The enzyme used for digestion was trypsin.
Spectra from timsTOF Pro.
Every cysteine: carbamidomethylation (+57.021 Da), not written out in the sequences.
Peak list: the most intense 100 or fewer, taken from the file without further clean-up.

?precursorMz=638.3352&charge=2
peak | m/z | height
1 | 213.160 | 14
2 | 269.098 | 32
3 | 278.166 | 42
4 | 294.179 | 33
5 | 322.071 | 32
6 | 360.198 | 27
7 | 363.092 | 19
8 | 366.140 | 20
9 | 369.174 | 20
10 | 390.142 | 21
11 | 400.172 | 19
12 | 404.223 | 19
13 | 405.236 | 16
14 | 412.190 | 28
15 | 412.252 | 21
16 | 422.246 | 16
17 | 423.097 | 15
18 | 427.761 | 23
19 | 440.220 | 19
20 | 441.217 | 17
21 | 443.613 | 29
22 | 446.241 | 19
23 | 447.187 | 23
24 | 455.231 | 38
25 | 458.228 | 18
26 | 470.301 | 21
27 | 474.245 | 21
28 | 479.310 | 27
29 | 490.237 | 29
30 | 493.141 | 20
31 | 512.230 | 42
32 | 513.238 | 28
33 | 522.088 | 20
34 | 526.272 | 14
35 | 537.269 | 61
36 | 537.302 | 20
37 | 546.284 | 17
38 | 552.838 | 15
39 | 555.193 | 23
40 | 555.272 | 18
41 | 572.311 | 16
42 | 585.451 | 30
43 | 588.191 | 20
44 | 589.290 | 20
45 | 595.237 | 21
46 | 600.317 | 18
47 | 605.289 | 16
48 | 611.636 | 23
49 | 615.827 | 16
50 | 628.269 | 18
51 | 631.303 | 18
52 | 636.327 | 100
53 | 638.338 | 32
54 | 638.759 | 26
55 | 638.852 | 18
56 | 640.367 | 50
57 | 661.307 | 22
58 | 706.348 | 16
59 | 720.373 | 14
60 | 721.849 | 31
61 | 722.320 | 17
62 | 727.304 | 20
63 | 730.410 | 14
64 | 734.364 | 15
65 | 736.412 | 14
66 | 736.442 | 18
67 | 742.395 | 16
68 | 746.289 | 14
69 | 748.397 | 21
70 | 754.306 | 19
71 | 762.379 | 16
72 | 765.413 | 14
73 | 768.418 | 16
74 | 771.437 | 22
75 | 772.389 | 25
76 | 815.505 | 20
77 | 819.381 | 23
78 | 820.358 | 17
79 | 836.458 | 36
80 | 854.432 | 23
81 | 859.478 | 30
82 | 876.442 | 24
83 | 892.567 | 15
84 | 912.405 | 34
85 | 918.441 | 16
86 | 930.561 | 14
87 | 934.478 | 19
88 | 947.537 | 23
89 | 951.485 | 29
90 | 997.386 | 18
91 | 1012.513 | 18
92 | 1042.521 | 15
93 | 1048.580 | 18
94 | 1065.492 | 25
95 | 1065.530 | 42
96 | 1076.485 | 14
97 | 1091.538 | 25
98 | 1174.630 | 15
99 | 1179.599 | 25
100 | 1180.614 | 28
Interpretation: PLNDTVVDQFK
Match confidence: confident
Also possible: n/a
Chemical formula: C57H90N14O19
Monoisotopic mass: 1274.6507 Da
Precursor error: +4.1 ppm
Bond coverage: 7 of 10
Precursor neutral mass: 1274.656 Da
Peptide ends: one end was not made by the enzyme
Ion assignments:
y5	636.327
y4	537.269
y9	1065.530
y7	836.458
y2	294.179
p++	638.338
y8	951.485
b8	854.432
b4	440.220
y3	422.246